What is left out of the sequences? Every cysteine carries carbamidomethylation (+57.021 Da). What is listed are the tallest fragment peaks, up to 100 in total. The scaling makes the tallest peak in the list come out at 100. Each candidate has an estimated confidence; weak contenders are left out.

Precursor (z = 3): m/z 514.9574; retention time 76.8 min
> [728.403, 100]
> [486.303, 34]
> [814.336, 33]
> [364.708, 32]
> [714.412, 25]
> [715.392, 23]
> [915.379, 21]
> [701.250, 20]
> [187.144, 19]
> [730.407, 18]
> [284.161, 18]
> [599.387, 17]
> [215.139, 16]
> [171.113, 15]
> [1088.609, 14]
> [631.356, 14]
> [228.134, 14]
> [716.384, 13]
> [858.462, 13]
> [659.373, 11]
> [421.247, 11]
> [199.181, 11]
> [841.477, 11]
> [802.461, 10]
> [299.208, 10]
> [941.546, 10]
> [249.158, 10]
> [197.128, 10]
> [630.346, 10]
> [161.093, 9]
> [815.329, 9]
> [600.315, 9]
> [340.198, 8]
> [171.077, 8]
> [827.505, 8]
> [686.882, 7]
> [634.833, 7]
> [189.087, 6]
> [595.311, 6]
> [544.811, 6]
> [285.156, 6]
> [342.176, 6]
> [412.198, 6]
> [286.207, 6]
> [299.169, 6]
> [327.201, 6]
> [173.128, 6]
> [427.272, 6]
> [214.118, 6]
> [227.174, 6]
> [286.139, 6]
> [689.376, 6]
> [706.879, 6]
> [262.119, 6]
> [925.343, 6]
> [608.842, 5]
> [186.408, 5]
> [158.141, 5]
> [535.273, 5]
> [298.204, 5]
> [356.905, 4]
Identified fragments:
171.113,b_2
214.118,internal-GGV
228.134,b_3
285.156,internal-GVQ
299.208,a_4
327.201,b_4
340.198,internal-PNK
342.176,internal-GGVQ
486.303,y_4
544.811,y_9++
599.387,y_5
600.315,y_10-NH3++
608.842,y_10++
686.882,y_12++
706.879,y_13-NH3++
714.412,y_6
715.392,y_13++
716.384,b_7
827.505,y_7
941.546,y_8
1088.609,y_9
Ranked matches: {"LGGVQFNIDLPNKK": "confident"}
Calculated monoisotopic mass: 1541.8566 Da
Precursor mass error: -4.0 ppm
Explained intensity: 32%
Taxon: Cricetulus griseus
Order taken from the database: P11-K14
Likely interfering peptide: GLQALLEER [z=2] - b_3 299.169, y_5 659.373, y_6 730.407, y_7 858.462

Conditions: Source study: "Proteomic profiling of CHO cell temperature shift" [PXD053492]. The sample analysed here came from Cricetulus griseus. Recorded for this sample: strain: CHO-K1 (monoclonal antibody producing); material: cells; medium: SFM-II; treatment: temperature shift to 31 °C. Peptides were produced with trypsin as the protease. Acquisition details: instrument Orbitrap Eclipse, fragmentation HCD.